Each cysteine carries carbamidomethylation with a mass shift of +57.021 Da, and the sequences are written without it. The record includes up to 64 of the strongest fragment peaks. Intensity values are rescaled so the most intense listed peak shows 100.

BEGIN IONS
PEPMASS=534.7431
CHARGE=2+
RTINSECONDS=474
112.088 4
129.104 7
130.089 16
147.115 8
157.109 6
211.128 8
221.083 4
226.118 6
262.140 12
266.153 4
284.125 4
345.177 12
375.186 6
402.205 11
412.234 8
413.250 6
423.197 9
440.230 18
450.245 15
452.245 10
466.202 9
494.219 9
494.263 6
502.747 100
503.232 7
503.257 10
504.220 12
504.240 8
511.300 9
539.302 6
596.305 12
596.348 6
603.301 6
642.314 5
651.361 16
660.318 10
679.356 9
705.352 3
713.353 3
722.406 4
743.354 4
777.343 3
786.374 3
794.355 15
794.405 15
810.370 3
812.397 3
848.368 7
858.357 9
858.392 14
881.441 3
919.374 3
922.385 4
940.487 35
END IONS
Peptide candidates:
- RAM[Oxidation]EVGM[Oxidation]DK: highly likely
Modified residues: oxidation on M3 and oxidation on M7; Theoretical neutral mass: 1067.4740 Da; Mass error: -2.2 ppm; Measured neutral mass: 1067.472 Da; Stretches of unproven order: R1-M3
Fragment matches: Imm-R-NH3 at 112.088; y1-H2O at 129.104; y1-NH3 at 130.089; y1 at 147.115; y2 at 262.140; b3 at 375.186; y4-CH4SO at 402.205; b4-CH4SO at 440.230; y4 at 466.202; p-CH4SO++ at 502.747; b4 at 504.220; b5-CH4SO at 539.302; b5 at 603.301; b6-H2O at 642.314; b6 at 660.318; b7-CH4SO at 743.354; b8-CH4SO at 858.392; b8 at 922.385

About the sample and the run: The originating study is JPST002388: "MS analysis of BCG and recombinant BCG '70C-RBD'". Recorded for this sample: organism: Mycobacterium bovis BCG; medium: Sauton medium; extract: SDS-PAGE gel band, in-gel trypsin digest. Cleavage enzyme: trypsin. Mass spectrometer: TripleTOF 5600.